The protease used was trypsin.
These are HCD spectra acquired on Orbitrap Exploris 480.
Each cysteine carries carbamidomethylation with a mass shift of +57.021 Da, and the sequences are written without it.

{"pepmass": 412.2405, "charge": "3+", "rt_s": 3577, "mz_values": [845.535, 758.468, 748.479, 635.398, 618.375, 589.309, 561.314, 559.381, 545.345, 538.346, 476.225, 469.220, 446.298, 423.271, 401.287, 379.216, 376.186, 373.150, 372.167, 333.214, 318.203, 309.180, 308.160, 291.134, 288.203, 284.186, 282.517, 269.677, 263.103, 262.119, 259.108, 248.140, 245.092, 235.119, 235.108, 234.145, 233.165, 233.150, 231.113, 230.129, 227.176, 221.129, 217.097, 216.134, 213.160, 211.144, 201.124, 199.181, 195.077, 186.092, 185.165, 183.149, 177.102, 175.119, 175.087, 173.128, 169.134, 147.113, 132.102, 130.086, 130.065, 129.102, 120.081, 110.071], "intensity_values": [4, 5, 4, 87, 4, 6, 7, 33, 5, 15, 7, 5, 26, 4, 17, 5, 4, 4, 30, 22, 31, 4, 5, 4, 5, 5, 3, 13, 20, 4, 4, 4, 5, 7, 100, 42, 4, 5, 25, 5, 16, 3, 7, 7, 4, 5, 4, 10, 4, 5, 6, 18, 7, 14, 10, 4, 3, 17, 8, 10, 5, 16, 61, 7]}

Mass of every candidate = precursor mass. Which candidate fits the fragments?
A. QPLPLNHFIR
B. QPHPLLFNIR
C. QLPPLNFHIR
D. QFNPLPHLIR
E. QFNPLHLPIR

D, namely QFNPLPHLIR. Matched b and y ions stand at 2 for A, 2 for B, 2 for C, 10 for D and 7 for E.

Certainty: 0.99
Peak identities: y1+ at 175.119, y2+ at 288.203, y3+ at 401.287, y4+ at 538.346, y4++ at 269.677, y5+ at 635.398, y5++ at 318.203, y6+ at 748.479, y7+ at 845.535, y7++ at 423.271, y7+++ at 282.517, y5-NH3+ at 618.375, b2-NH3+ at 259.108, b3-H2O+ at 372.167, b3-NH3+ at 373.150, b4-H2O+ at 469.220, a2+ at 248.140, Imm-H at 110.071, Imm-F at 120.081